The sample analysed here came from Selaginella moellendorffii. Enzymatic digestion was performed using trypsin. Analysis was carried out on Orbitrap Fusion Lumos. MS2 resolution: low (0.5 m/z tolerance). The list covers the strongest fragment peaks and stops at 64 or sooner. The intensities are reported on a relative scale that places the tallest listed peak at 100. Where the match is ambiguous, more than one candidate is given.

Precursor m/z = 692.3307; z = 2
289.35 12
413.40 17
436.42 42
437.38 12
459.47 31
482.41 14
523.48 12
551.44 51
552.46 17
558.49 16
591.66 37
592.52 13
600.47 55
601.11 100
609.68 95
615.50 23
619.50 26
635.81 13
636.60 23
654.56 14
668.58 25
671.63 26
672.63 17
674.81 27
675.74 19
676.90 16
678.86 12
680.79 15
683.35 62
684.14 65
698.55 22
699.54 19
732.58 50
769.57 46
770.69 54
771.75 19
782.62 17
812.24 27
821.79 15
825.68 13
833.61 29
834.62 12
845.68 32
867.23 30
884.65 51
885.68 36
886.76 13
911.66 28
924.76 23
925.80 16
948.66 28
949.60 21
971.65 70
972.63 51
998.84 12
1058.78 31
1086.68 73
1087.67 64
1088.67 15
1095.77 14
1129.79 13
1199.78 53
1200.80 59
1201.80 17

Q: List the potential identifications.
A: IALDSDAFDFGGR (prob. 99%)

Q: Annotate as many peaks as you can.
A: 289.35 y3; 413.40 b4; 436.42 y4; 437.38 y4 iso1; 482.41 b5-H2O; 551.44 y5; 552.46 y5 iso1; 600.47 y11^2+; 615.50 b6; 668.58 b7-H2O; 683.35 parent-H2O^2+; 698.55 y6; 769.57 y7; 833.61 b8; 834.62 b8 iso1; 884.65 y8; 885.68 y8 iso1; 948.66 b9; 949.60 b9 iso1; 971.65 y9; 972.63 y9 iso1; 1086.68 y10; 1087.67 y10 iso1; 1095.77 b10; 1199.78 y11

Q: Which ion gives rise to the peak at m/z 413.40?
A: The peak at m/z 413.40 is b4: the first 4 residues (IALD), charge 1+.